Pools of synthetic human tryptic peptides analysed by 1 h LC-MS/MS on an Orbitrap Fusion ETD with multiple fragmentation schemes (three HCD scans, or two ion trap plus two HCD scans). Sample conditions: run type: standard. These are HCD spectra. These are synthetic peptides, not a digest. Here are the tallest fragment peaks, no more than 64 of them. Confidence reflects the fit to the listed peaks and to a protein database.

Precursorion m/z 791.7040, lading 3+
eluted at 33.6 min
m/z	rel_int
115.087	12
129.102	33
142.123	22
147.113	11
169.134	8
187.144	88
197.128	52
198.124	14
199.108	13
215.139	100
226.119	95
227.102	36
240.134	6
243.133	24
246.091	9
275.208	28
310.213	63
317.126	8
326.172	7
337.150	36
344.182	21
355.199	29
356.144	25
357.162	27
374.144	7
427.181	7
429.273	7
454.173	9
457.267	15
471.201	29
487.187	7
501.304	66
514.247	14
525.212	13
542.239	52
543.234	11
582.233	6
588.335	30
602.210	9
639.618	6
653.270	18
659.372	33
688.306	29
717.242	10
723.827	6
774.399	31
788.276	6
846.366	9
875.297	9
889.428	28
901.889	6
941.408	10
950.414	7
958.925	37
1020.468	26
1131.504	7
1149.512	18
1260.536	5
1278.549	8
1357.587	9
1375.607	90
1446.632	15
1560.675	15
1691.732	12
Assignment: ITIEPQMNAPEEMDDASPEKK (confidence 99%)
Modifications: none | Theoretical neutral mass: 2372.0876 Da | Intensity explained: 87% | Observed mass: 2372.090 Da | Order not shown by the fragments: I1-T2, I3-E4, P5-Q6, P18-E19
Assigned peaks: {"y1": 147.113, "y2": 275.208, "y4": 501.304, "y5": 588.335, "y6": 659.372, "y7": 774.399, "y8": 889.428, "y9": 1020.468, "y10": 1149.512, "y11": 1278.549, "y12": 1375.607, "y12^2": 688.306, "y13": 1446.632, "y13^2": 723.827, "y14": 1560.675, "y15": 1691.732, "y15^2": 846.366, "y17^2": 958.925, "b2": 215.139, "b4": 457.267, "y1-H2O": 129.102, "y10-H2O": 1131.504, "y11-H2O": 1260.536, "y12-H2O": 1357.587, "y16-NH3^2": 901.889, "y17-NH3^2": 950.414, "b2-H2O": 197.128, "b3-H2O": 310.213, "a2": 187.144, "a4": 429.273, "internal-PQ-CO": 198.124, "internal-EP-CO": 199.108, "internal-PQ": 226.119, "internal-EP": 227.102, "internal-IE": 243.133, "internal-MN": 246.091, "internal-MNA": 317.126, "internal-TIE-H2O": 326.172, "internal-TIE": 344.182, "internal-PEK": 355.199, "internal-PEE": 356.144, "internal-PQM": 357.162, "internal-APEE": 427.181, "internal-PQMN": 471.201, "internal-PEEM": 487.187, "internal-PQMNA": 542.239, "internal-PEEMD": 602.210, "internal-PEEMDD": 717.242}